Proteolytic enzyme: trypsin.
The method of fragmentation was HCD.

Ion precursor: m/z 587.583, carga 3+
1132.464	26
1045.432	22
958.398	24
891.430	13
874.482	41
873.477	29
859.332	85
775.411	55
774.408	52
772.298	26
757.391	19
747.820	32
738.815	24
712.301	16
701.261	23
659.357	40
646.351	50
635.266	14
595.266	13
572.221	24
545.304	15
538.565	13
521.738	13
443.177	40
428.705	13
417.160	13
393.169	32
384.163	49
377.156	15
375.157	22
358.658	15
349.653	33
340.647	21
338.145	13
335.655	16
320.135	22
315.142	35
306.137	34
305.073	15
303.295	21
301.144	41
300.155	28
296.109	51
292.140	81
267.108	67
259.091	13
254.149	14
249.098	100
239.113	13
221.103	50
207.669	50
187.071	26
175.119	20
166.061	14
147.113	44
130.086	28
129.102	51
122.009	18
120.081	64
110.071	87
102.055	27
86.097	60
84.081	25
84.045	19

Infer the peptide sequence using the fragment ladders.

Given a precursor m/z of 587.583 and a charge of 3+, the neutral mass equals 1759.727 Da.

y ladder from the C-terminus, baseline water + proton = 19.018:
y1 147.113: +128.095 = K
y2 296.109: +148.996 = C(+45.99)
y3 443.177: +147.068 = F
y4 572.221: +129.044 = E
y5 701.261: +129.040 = E
y6 772.298: +71.037 = A
y7 859.332: +87.034 = S
y8 958.398: +99.066 = V
y9 1045.432: +87.034 = S
y10 1132.464: +87.032 = S
Between the last y ion and the whole peptide (MH+): 628.27 = a gap, left open

Here is the b series, read from the N-terminus and starting from a proton (1.007):
b2 267.108: +266.101 = a mass that would fit E + H
b3 338.145: +71.037 = A

Joining the ladders at b 338.145 and y 1132.464: 291.13 = a mass that would fit Q + Y

The steps fix [266.101 Da]A[291.13 Da]SSVSAEEFC[+45.9877]K, where a mass stands for residues that they leave open.

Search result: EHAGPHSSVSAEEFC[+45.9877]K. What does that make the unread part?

266.101 Da is EH, whose residues add up to 266.102.
291.13 Da is GPH, whose residues add up to 291.133.
Peptide mass: 1759.729 Da (calculated).

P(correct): 0.99
Annotated peaks:
147.113	y(1) +K
296.109	y(2) +C[+45.9877]
443.177	y(3) +F
572.221	y(4) +E
701.261	y(5) +E
772.298	y(6) +A
859.332	y(7) +S
958.398	y(8) +V
1045.432	y(9) +S
1132.464	y(10) +S
635.266	y(11) 2+ +H
712.301	y(13) 2+ +GP
747.820	y(14) 2+ +A
267.108	b(2) +EH
338.145	b(3) +A
315.142	b(6) 2+ +GPH
358.658	b(7) 2+ +S
595.266	b(12) 2+
129.102	y(1)-H2O
130.086	y(1)-NH3
738.815	y(14)-H2O 2+
249.098	b(2)-H2O
320.135	b(3)-H2O
377.156	b(4)-H2O
306.137	b(6)-H2O 2+
349.653	b(7)-H2O 2+
393.169	b(8)-H2O 2+
521.738	b(11)-H2O 2+
102.055	a(1)
239.113	a(2)
259.091	int(EE)
292.140	int(GPH)
417.160	int(SAEE)
84.045	Imm-E-H2O
84.081	Imm-K-NH3
110.071	Imm-H
120.081	Imm-F
Further peaks fit a co-eluting peptide: EGIVQTEQIR/2 at m/z 586.82, with y(1) 175.119, b(2) 187.071, b(3) 300.155, y(4) 545.304, y(5) 646.351, y(6) 774.408, y(7) 873.477